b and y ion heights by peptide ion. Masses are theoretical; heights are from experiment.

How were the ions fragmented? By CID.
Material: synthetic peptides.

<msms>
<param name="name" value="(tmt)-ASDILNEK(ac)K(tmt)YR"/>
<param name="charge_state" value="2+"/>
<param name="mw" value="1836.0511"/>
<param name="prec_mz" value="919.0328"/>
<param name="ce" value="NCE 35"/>
<productMz>301.207 338.182 388.239 503.266 571.816 611.361 616.350 667.903 695.440 725.417 729.434 750.445 768.933 831.977 843.477 865.546 972.520 994.588 1108.631 1142.625 1221.715 1334.799 1449.826 1499.883 1536.858 1662.947</productMz>
<int>8 4 8 100 2 3 28 94 14 10 26 18 10 17 21 45 21 13 24 8 27 56 7 4 12 17</int>
<ann>"b1+" "y2+" "b2+" "b3+" "b8++" "y7++" "b4+" "y8++" "y3+" "y9++" "b5+" "b9++" "y10++" "b10++" "b6+" "y4+" "b7+" "y5+" "y6+" "b8+" "y7+" "y8+" "y9+" "b9+" "y10+" "b10+"</ann>
</msms>

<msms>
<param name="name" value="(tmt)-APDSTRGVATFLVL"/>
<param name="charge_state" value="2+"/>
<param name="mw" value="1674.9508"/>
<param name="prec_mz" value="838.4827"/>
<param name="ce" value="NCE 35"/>
<productMz>301.207 507.283 513.287 542.801 593.325 666.859 701.367 723.401 772.935 857.468 1013.558 1076.646 1084.595 1163.678 1185.642 1332.711 1375.758 1445.795</productMz>
<int>8 1 23 2 6 38 4 100 97 2 2 1 2 28 2 4 24 4</int>
<ann>"b1+" "b8++" "b3+" "b9++" "b10++" "b11++" "b5+" "b12++" "b13++" "b6+" "b8+" "y10+" "b9+" "y11+" "b10+" "b11+" "y13+" "b12+"</ann>
</msms>

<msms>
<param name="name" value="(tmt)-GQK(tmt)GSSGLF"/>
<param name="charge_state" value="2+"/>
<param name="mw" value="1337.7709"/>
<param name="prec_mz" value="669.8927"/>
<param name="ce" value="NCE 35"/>
<productMz>287.192 415.250 458.784 502.300 530.811 587.353 772.508 829.530 916.562 924.535 1003.594 1052.594 1060.615</productMz>
<int>2 7 11 18 68 100 2 2 2 5 1 2 2</int>
<ann>"b1+" "b2+" "b5++" "b6++" "b7++" "b8++" "b3+" "b4+" "b5+" "y7+" "b6+" "y8+" "b7+"</ann>
</msms>

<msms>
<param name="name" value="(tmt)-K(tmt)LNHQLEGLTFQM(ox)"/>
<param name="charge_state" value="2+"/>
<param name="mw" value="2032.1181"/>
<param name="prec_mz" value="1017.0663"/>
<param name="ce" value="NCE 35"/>
<productMz>441.180 542.228 587.428 596.882 655.312 661.403 689.914 700.512 712.333 723.856 746.456 796.980 814.555 841.376 870.514 934.543 951.614 954.460 1079.673 1082.519 1192.757 1219.578 1321.799 1333.620 1378.821 1446.705 1491.905 1592.952 1740.021</productMz>
<int>2 3 6 8 1 17 20 4 4 2 35 20 8 2 19 100 16 9 11 2 12 3 20 2 4 2 11 2 2</int>
<ann>"y3+" "y4+" "b1+" "b6++" "y5+" "b7++" "b8++" "b2+" "y6+" "y12++" "b9++" "b10++" "b3+" "y7+" "b11++" "b12++" "b4+" "y8+" "b5+" "y9+" "b6+" "y10+" "b7+" "y11+" "b8+" "y12+" "b9+" "b10+" "b11+"</ann>
</msms>

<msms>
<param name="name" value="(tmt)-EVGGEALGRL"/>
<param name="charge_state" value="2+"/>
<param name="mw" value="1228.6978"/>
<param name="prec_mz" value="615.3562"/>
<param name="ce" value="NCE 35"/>
<productMz>345.224 358.208 359.213 386.719 458.281 515.303 529.346 549.809 572.324 658.388 701.367 715.410 772.404 871.500 885.488 942.509</productMz>
<int>4 3 40 3 25 11 66 100 14 3 75 7 88 51 31 12</int>
<ann>"y3+" "y7++" "b1+" "y8++" "b2+" "b3+" "y5+" "b9++" "b4+" "y6+" "b5+" "y7+" "b6+" "y9+" "b7+" "b8+"</ann>
</msms>

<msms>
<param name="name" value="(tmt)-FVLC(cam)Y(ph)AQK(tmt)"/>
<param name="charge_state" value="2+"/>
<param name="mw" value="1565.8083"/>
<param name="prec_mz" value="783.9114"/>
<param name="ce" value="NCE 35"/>
<productMz>376.276 377.239 476.307 504.334 546.262 575.371 589.391 749.422 818.401 978.432 992.451 1063.489 1091.516 1190.584 1191.547</productMz>
<int>100 46 47 8 2 6 23 11 9 25 7 7 64 28 93</int>
<ann>"y1+" "b1+" "b2+" "y2+" "y6++" "y3+" "b3+" "b4+" "y4+" "y5+" "b5+" "b6+" "y6+" "y7+" "b7+"</ann>
</msms>

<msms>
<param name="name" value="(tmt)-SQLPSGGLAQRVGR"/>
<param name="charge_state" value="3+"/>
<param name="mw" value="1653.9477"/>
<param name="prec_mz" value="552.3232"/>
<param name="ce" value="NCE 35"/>
<productMz>175.119 232.140 308.188 317.202 331.209 343.706 445.261 457.270 487.310 558.345 605.854 615.369 655.398 662.880 669.884 686.406 712.415 740.925 742.430 799.490 856.511 913.533 969.557 1040.594</productMz>
<int>10 5 5 15 22 8 85 12 5 83 27 5 8 45 67 10 18 100 55 8 50 2 10 5</int>
<ann>"y1+" "y2+" "y5++" "b1+" "y3+" "y6++" "b2+" "y9++" "y4+" "b3+" "y12++" "y5+" "b4+" "b11++" "y13++" "y6+" "b12++" "b13++" "b5+" "y7+" "y8+" "y9+" "b8+" "b9+"</ann>
</msms>

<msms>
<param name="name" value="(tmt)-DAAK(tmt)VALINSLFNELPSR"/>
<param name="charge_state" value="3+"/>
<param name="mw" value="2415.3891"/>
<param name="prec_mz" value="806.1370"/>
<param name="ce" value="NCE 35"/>
<productMz>262.151 345.197 359.204 416.234 422.768 472.288 487.271 507.821 564.363 601.330 620.905 677.927 715.373 721.443 777.985 786.941 844.529 851.519 862.442 908.540 943.598 965.570 973.062 975.526 1001.088 1014.635 1029.604 1036.607 1062.558 1078.130 1121.646 1127.719 1176.601 1240.803 1289.685 1354.846 1402.769 1441.878 1473.806 1554.962 1572.874</productMz>
<int>1 13 22 5 25 91 5 89 100 7 58 50 22 36 39 5 5 29 43 15 6 7 53 20 5 7 69 33 26 2 13 8 50 8 26 2 16 1 11 1 4</int>
<ann>"y2+" "b1+" "y3+" "b2+" "b4++" "y4+" "b3+" "b6++" "b7++" "y5+" "b8++" "b9++" "y6+" "b10++" "b11++" "y14++" "b4+" "b12++" "y7+" "b13++" "b5+" "y15++" "b14++" "y8+" "y16++" "b6+" "b15++" "y17++" "y9+" "b16++" "b17++" "b7+" "y10+" "b8+" "y11+" "b9+" "y12+" "b10+" "y13+" "b11+" "y14+"</ann>
</msms>

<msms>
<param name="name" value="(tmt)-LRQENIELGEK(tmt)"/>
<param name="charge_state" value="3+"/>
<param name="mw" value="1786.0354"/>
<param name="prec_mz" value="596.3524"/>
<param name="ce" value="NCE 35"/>
<productMz>250.181 314.211 343.254 376.276 378.732 435.753 492.295 499.355 505.318 556.817 562.340 580.822 613.359 641.869 675.424 706.391 722.901 756.457 804.466 870.500 917.551 983.584 1031.593 1112.626</productMz>
<int>1 2 2 15 11 19 14 2 10 100 53 4 19 13 36 15 2 4 13 3 3 2 4 5</int>
<ann>"b2++" "b3++" "b1+" "y1+" "b4++" "b5++" "b6++" "b2+" "y2+" "b7++" "y3+" "y8++" "b8++" "b9++" "y4+" "b10++" "y10++" "b4+" "y5+" "b5+" "y6+" "b6+" "y7+" "b7+"</ann>
</msms>

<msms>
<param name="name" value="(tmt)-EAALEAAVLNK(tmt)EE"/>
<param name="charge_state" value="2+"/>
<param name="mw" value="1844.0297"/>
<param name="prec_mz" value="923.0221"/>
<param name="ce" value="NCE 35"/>
<productMz>359.213 430.250 480.782 501.287 614.371 616.340 634.361 672.882 708.401 743.414 748.404 784.974 814.451 849.496 861.488 885.488 960.556 984.556 1031.593 1097.640 1102.631 1211.683 1231.673 1344.757 1415.794 1486.831</productMz>
<int>15 22 2 35 32 7 18 1 2 58 46 47 50 100 55 49 32 42 33 22 50 10 34 20 15 15</int>
<ann>"b1+" "b2+" "y6++" "b3+" "b4+" "y9++" "y3+" "y10++" "y11++" "b5+" "y4+" "b11++" "b6+" "b12++" "y5+" "b7+" "y6+" "b8+" "y7+" "b9+" "y8+" "b10+" "y9+" "y10+" "y11+" "y12+"</ann>
</msms>